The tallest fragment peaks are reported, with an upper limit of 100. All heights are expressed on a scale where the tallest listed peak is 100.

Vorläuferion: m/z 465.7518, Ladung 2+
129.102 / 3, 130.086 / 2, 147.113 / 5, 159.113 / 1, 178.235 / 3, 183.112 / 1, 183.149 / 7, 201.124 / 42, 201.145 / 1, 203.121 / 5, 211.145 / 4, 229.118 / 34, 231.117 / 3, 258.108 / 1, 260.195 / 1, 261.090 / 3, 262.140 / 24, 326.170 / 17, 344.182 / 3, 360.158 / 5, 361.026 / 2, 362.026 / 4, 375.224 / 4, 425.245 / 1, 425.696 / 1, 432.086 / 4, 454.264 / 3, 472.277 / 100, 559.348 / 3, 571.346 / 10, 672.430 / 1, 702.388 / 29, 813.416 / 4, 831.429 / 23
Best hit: VEMVPIDK (confident)
Error: -0.2 ppm
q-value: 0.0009
From protein: Platelet-activating factor acetylhydrolase IB subunit beta homolog (LOC113493339, A0A7E5VFL5)
Residues: 165-172
Organism: Trichoplusia ni
Observed mass: 929.489 Da
Order not shown by the fragments: none
Peak labels:
y1 147.113
y2 262.140
y3 375.224
y4 472.277
y5 571.346
y6 702.388
y7 831.429
b2 229.118
b3 360.158
y1-H2O 129.102
y1-NH3 130.086
y4-H2O 454.264
y7-H2O 813.416
a2 201.124
int(PI-CO) 183.149
int(MV-CO) 203.121
int(PI) 211.145
int(MV) 231.117
int(EM) 261.090
int(PID) 326.170

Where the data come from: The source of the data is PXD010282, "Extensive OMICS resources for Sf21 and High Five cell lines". The study covers Spodoptera frugiperda and Trichoplusia ni. Sample details: strain: High Five; material: cells; extract: tryptic peptides, high pH reversed-phase prefractionated; method: MaxQuant Andromeda peak list, HCD FTMS. The protein sample was treated with trypsin for digestion. Multiply charged fragments may be listed at their singly charged m/z, since the data were charge-deconvoluted.